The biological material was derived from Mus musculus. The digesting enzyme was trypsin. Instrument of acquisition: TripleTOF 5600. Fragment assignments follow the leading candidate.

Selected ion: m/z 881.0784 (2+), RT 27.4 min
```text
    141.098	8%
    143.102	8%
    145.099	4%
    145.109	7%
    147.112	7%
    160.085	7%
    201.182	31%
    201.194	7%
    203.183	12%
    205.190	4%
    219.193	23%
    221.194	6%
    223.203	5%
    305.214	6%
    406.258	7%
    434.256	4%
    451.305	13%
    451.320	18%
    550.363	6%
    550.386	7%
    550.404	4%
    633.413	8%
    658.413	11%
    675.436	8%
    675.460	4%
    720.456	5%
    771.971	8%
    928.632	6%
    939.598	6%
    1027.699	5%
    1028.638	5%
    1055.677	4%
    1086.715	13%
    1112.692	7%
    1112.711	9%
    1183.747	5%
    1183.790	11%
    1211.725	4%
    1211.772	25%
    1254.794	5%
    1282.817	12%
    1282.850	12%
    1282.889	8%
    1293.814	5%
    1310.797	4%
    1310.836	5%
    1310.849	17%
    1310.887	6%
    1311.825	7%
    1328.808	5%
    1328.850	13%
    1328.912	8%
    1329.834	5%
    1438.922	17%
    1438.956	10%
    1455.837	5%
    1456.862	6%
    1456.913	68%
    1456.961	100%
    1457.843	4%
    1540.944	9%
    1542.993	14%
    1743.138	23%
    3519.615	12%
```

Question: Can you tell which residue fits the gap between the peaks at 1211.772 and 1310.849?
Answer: The distance between the peaks is 99.077, which fits the residue mass of valine (V), 99.068.

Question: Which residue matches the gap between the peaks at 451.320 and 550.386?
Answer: The distance between the peaks is 99.066, which fits the residue mass of valine (V), 99.068.

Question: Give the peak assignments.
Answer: 451.320 (y1 +K[iTRAQ8plex]), 550.386 (y2 +V), 1086.715 (y8), 406.258 (b1 +[iTRAQ8plex]-T), 675.436 (b3 +LR), 1055.677 (b7), 1112.711 (b8 +G), 1211.772 (b9 +V), 1310.849 (b10 +V), 451.305 (y6-NH3^2), 658.413 (b3-NH3), 939.598 (b6-NH3), 1293.814 (b10-NH3), 1282.850 (a10), 305.214 (whole tag)

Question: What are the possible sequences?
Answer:
#1 [iTRAQ8plex]-TLRPALVGVVK[iTRAQ8plex]: 0.99

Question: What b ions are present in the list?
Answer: b1, b3, b7, b8, b9 and b10.